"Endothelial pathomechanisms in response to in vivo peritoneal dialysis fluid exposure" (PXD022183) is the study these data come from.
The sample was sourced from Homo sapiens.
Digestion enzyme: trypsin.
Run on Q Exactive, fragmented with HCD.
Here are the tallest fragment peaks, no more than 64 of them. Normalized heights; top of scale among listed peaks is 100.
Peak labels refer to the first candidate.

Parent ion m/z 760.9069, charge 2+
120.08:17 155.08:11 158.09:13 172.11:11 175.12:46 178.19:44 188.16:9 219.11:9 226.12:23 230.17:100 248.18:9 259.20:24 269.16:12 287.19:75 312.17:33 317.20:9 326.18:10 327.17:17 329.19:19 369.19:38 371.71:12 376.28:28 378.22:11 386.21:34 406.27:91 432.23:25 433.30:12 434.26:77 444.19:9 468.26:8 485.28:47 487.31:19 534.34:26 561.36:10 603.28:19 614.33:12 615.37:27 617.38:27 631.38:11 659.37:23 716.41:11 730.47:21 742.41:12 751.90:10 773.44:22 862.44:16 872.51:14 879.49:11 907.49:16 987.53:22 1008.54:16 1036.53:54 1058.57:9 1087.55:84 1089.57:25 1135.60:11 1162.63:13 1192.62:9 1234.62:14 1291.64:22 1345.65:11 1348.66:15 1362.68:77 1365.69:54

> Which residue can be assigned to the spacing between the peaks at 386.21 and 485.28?
It works out to 99.07, which fits valine (V) (residue mass 99.07).

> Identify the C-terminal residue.
Residue: arginine (R).

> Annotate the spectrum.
{"230.17": "whole tag", "406.27": "a(2)", "1087.55": "y(10)", "434.26": "b(2)", "287.19": "b(1)", "1036.53": "b(7)", "485.28": "y(5)", "175.12": "y(1)", "369.19": "y(4)-NH3", "386.21": "y(4)", "312.17": "y(3)-NH3", "259.20": "a(1)", "659.37": "b(4)", "226.12": "int(PQ)", "329.19": "y(3)", "603.28": "int(PQTFE)", "120.08": "immonium F", "327.17": "int(PQT)", "862.44": "y(8)", "907.49": "b(6)", "1008.54": "a(7)", "1234.62": "y(11)", "158.09": "y(1)-NH3", "614.33": "y(6)", "742.41": "b(5)-H2O", "155.08": "int(GP)", "631.38": "a(4)", "879.49": "a(6)", "1135.60": "b(8)", "751.90": "precursor-H2O++", "1192.62": "b(9)", "468.26": "y(5)-NH3"}

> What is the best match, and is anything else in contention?
[TMT6plex]-GFPQTFEVGPGR
Certainty: 99%

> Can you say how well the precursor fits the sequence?
The calculated value is m/z 760.9066, and the resulting error is +0.4 ppm.

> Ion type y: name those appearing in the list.
y1, y3, y4, y5, y6, y8, y10 and y11.

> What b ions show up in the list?
b1, b2, b4, b6, b7, b8 and b9.

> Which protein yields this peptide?
Malonyl-CoA-acyl carrier protein transacylase, mitochondrial (MCAT, Q8IVS2), residues 341 to 352.